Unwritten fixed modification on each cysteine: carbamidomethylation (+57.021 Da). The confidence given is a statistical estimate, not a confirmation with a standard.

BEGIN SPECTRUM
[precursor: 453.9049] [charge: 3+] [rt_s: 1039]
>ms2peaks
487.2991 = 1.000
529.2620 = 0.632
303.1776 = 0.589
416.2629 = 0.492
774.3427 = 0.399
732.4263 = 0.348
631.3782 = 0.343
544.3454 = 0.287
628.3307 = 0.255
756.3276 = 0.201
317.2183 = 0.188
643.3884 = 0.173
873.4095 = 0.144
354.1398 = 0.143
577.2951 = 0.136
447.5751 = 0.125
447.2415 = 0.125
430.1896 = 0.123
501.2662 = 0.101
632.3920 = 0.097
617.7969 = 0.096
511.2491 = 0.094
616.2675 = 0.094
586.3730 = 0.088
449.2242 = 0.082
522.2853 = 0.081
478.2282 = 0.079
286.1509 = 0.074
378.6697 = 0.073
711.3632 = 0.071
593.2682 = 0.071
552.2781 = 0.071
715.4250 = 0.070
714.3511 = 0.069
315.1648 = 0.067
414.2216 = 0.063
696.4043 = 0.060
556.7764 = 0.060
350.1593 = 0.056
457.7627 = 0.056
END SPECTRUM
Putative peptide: THDVYTGVALAGR
Probability correct: 99%
Mods: none
Calculated monoisotopic mass: 1358.6943 Da
Intensity explained: 56%
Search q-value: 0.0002
Protein: dTTP/UTP pyrophosphatase (MXAN_2642, Q1D912)
Taxon: Myxococcus xanthus
Order not fixed by the main ion series: T1-D3, V4-Y5, A11-R13
Explained peaks: y3 (303.1776), y4 (416.2629), y5 (487.2991), y6 (586.3730), y7 (643.3884), b3 (354.1398), b5 (616.2675), b7 (774.3427), b8 (873.4095), b10^2+ (529.2620), y3-17 (286.1509), b6-18^2+ (350.1593), b7-18 (756.3276), b7-18^2+ (378.6697)
Further peaks fit a co-eluting peptide: KGDEVVTSGGILGK [z=3] - y3 (317.2183), y6 (544.3454), b6 (628.3307), y7 (631.3782), y8 (732.4263)

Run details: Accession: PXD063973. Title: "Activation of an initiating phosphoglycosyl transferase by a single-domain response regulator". Species sampled: Myxococcus xanthus DK 1622. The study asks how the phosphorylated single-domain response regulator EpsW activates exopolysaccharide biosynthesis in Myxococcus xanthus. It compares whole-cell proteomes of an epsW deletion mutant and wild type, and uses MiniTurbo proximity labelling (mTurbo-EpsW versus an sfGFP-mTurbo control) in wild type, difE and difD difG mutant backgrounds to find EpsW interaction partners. Experimental condition: strain: DK1622 background; material: cells. Digest: trypsin. Which instrument and fragmentation? Orbitrap Exploris 480 and HCD.